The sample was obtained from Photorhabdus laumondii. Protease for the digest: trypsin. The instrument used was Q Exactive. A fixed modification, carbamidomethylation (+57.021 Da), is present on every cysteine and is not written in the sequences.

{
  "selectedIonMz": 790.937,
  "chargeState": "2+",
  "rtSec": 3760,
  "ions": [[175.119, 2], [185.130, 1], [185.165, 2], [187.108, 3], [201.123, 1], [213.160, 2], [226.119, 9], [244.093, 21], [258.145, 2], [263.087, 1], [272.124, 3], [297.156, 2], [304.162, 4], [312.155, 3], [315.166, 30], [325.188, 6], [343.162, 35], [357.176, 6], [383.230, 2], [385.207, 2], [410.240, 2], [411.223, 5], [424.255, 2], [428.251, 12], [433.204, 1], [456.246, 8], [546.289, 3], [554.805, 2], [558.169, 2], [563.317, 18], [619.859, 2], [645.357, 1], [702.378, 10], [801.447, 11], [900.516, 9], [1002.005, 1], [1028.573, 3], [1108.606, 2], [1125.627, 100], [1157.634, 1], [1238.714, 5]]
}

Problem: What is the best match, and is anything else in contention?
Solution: AGDVIPQVVGVLEER
Assignment confidence: 99%

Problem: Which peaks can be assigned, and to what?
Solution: 175.119 y1; 304.162 y2; 433.204 y3; 546.289 y4; 645.357 y5; 702.378 y6; 801.447 y7; 900.516 y8; 1028.573 y9; 1125.627 y10; 563.317 y10++; 1238.714 y11; 619.859 y11++; 244.093 b3; 343.162 b4; 456.246 b5; 1108.606 y10-NH3; 554.805 y10-NH3++; 315.166 a4; 428.251 a5; 185.165 VI-CO internal; 213.160 VI internal; 226.119 PQ internal; 272.124 GDV internal; 325.188 PQV internal; 385.207 GDVI internal; 424.255 PQVV internal